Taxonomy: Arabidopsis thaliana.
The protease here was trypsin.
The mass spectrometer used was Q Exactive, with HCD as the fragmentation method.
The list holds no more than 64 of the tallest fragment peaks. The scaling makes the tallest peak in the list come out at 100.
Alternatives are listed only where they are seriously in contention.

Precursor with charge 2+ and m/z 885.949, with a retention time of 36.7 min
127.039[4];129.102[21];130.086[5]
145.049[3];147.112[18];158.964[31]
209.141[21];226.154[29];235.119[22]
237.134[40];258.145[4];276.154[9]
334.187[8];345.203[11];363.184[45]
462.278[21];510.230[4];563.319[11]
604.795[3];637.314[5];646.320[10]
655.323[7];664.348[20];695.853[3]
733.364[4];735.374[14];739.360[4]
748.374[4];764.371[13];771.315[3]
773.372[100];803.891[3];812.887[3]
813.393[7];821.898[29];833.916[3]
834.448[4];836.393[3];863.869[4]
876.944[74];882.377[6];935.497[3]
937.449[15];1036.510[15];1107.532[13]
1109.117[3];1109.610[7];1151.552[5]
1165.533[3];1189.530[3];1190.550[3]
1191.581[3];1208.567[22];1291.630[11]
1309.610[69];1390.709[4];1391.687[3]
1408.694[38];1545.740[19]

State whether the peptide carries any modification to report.
No reportable modification.

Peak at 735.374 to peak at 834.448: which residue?
Peak-to-peak difference 99.074; matches valine (V), residue mass 99.068.

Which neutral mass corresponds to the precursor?
The m/z less the proton mass (1.00728), all multiplied by 2, is 1769.883 Da.

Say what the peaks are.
{"y1-H2O": 129.102, "y1-NH3": 130.086, "y1": 147.112, "b2": 226.154, "PH internal": 235.119, "HV internal": 237.134, "y2-H2O": 258.145, "y2": 276.154, "PHV internal": 334.187, "b3-H2O": 345.203, "y3": 363.184, "b4": 462.278, "b5": 563.319, "b12 2+": 604.795, "b13-H2O 2+": 646.320, "b13 2+": 655.323, "y6": 664.348, "b14-H2O 2+": 695.853, "b7": 735.374, "b15-H2O 2+": 739.360, "b15 2+": 748.374, "y15-H2O 2+": 764.371, "y15 2+": 773.372, "b16-H2O 2+": 803.891, "b16 2+": 812.887, "y16-NH3 2+": 813.393, "y16 2+": 821.898, "b8": 834.448, "y8": 836.393, "precursor-H2O 2+": 876.944, "b9": 935.497, "y9": 937.449, "y10": 1036.510, "b11": 1107.532, "y11": 1151.552, "y12-H2O": 1190.550, "b12-NH3": 1191.581, "b12": 1208.567, "b13-H2O": 1291.630, "y13": 1309.610, "b14-H2O": 1390.709, "b14-NH3": 1391.687, "b14": 1408.694, "y15": 1545.740}

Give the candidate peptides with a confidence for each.
1) KPHVTGDVTGDTTVSEK 0.99